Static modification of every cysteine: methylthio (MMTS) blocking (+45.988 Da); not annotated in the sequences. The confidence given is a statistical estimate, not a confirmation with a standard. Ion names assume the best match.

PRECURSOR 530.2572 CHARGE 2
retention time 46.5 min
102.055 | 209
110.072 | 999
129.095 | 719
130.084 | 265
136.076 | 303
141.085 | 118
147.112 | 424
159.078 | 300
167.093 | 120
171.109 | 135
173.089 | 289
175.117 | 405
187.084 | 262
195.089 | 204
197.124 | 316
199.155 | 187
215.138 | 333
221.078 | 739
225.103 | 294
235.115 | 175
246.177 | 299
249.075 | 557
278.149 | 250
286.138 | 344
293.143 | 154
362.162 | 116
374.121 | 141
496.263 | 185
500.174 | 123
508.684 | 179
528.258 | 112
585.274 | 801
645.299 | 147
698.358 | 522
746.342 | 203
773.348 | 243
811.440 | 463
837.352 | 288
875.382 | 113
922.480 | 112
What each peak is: 110.072 H immonium, 585.274 y5, 221.078 a2, 249.075 b2, 698.358 y6, 811.440 y7, 175.117 y1, 102.055 E immonium, 195.089 internal-GH, 293.143 y5^2+, 167.093 internal-GH-28, 362.162 b3, 528.258 y4
Candidate: CVLIGHSER
ID confidence: 0.99
Molecular formula: C43H74N14O13S2
Mass error: -0.3 ppm
Bond coverage: 5 of 8
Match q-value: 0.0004
Protein's organism: Campylobacter jejuni
Order not shown by the fragments: C1-V2, H6-E8

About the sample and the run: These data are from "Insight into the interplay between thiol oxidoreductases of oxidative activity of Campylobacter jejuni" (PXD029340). Source organism: Campylobacter jejuni subsp. jejuni 81116. Sample conditions: strain: 81116; genome: CP000814; material: cells; extract: periplasmic proteins (osmotic shock, TCA precipitation); medium: BHI with 5% fetal bovine serum; time: 16-18 h; setting: microaerobic, 37 °C. Proteins were cut into peptides with trypsin. The peptides were measured on Q Exactive.